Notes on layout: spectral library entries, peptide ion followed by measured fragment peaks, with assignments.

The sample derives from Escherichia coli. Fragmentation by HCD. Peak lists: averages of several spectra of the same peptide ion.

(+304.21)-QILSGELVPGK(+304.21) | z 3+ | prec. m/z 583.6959
- 1045.62 254 "b7"
- 932.54 812 "b6"
- 803.50 151 "b5"
- 763.37 118
- 659.44 290 "b3"
- 648.35 780
- 645.35 270
- 605.39 1000 "y3"
- 574.31 177
- 546.35 426 "b2"
- 527.33 287
- 508.34 557 "y2"
- 452.33 125 "y1 M+1"
- 451.32 769 "y1"
- 440.28 153
- 433.27 557 "b1"
- 376.25 135
- 323.22 760
- 305.21 369 "intact tag"
- 303.20 641 "y3++"
- 292.13 166
- 261.10 121
- 259.09 483
- 227.14 184
- 223.20 286
- 221.20 250
- 219.19 963
- 205.19 343
- 203.18 219
- 201.18 934
- 201.12 117
- 199.11 117
- 187.07 139
- 183.15 165
- 175.12 415
- 169.10 124
- 166.10 627
- 165.12 186
- 163.11 302
- 163.10 327
- 162.10 150
- 161.11 175
- 160.09 141
- 159.10 119
- 159.09 152
- 158.08 131
- 157.10 163
- 155.08 120
- 153.11 178
- 149.12 199
- 147.11 290
- 145.11 204
- 145.10 374
- 143.10 287
- 141.10 226
- 141.09 143
- 139.09 244
- 136.08 294
- 129.10 150
- 127.09 114
- 110.07 731
- 104.05 405
- 102.06 343 "E immonium"
- 101.07 136 "Q immonium"
Probability: 99%

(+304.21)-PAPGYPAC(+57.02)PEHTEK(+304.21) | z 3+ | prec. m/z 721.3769
- 1372.70 104 "y9"
- 1138.67 93
- 1137.63 101
- 1045.59 96 "y6 M+1"
- 1044.57 207 "y6"
- 958.54 92 "b7"
- 845.42 149 "y12++"
- 818.47 147 "y4"
- 686.85 171 "y9++"
- 681.41 312 "y3"
- 642.41 94
- 627.38 129 "b4"
- 582.36 97
- 580.36 180 "y2"
- 483.33 231
- 475.32 148
- 473.30 340 "b2"
- 451.32 629 "y1"
- 445.31 101 "a2"
- 409.74 155 "y4++"
- 400.73 129 "y4-H2O++"
- 376.25 277
- 329.13 134 "int(PAC(+57.02))"
- 323.22 351
- 318.15 125 "int(PGY)"
- 305.21 443 "intact tag"
- 290.15 126
- 255.12 660
- 253.11 127
- 251.11 205
- 223.20 301
- 221.20 271
- 219.19 936
- 205.19 370
- 203.19 326
- 201.18 1000
- 188.11 96
- 176.12 179
- 175.12 127
- 174.13 232
- 169.10 146
- 166.10 616
- 165.12 286
- 163.11 265
- 163.10 434
- 162.10 150
- 161.11 244
- 160.09 135
- 159.10 201
- 158.08 110
- 157.10 142
- 155.08 213
- 149.12 310
- 147.11 417
- 145.11 228
- 145.10 470
- 143.11 135
- 143.10 394
- 141.10 335
- 141.09 266
- 139.09 302
- 136.08 289 "Y immonium"
- 133.04 334 "C(cam) immonium"
- 110.07 888 "H immonium"
Probability: 99%